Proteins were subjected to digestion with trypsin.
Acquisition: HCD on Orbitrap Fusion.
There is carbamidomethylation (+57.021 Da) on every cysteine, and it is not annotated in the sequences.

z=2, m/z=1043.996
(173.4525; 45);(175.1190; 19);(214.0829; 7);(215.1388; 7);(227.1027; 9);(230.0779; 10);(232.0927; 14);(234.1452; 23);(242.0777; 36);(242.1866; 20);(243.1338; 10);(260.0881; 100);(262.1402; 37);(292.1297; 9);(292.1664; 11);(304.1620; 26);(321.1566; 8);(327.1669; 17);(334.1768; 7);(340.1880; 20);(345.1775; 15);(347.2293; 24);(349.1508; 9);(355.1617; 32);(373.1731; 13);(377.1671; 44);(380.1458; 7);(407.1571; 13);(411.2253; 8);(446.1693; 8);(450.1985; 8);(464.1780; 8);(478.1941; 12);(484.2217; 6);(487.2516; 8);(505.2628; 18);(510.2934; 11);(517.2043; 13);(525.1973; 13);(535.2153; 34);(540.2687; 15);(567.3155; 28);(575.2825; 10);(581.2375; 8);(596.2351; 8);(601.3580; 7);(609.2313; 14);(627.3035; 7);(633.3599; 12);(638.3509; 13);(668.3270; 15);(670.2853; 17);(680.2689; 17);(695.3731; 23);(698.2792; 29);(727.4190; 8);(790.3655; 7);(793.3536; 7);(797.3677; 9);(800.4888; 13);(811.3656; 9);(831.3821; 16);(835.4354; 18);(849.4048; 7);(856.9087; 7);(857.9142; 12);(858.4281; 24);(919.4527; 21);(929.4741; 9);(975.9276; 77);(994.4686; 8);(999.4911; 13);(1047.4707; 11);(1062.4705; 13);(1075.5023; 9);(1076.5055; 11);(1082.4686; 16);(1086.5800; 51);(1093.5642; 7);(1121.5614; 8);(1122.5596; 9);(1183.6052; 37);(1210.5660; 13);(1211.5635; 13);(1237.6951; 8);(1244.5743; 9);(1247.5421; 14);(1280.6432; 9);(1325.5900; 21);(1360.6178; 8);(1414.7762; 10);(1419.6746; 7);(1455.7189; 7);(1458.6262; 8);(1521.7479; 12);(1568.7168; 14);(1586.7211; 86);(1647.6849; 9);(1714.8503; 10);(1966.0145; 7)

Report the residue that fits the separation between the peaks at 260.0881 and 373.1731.
Observed difference: 113.0850. Matching residue: leucine or isoleucine (L/I). Residue mass: 113.0841.

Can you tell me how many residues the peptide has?
18 residues long.

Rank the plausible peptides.
DGSIKPELAESYEYKN[Deamidated]DK (0.99)

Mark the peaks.
y2 262.1402, y3 377.1671, y4 505.2628, y5 668.3270, y6 797.3677, y8 1047.4707, y10 1247.5421, y11 1360.6178, y13 1586.7211, y14++ 857.9142, b3 260.0881, b4 373.1731, b13 1419.6746, y4-H2O 487.2516, y13-H2O 1568.7168, y14-NH3++ 849.4048, b3-H2O 242.0777, b4-H2O 355.1617, a3 232.0927, a4 345.1775, internal-PEL 340.1880, internal-ESY 380.1458, internal-PELA 411.2253, internal-PELAE 540.2687, internal-PELAES 627.3035

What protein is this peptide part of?
ABC transporter, substrate-binding protein, family 5 (HMPREF0397_0075, D5RA40), residues 69 to 86.

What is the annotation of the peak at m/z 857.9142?
m/z 857.9142 represents y14++, namely the last 14 residues (KPELAESYEYKNDK), charge 2+.

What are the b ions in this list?
b3, b4 and b13.

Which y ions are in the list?
y2, y3, y4, y5, y6, y8, y10, y11, y13 and y14.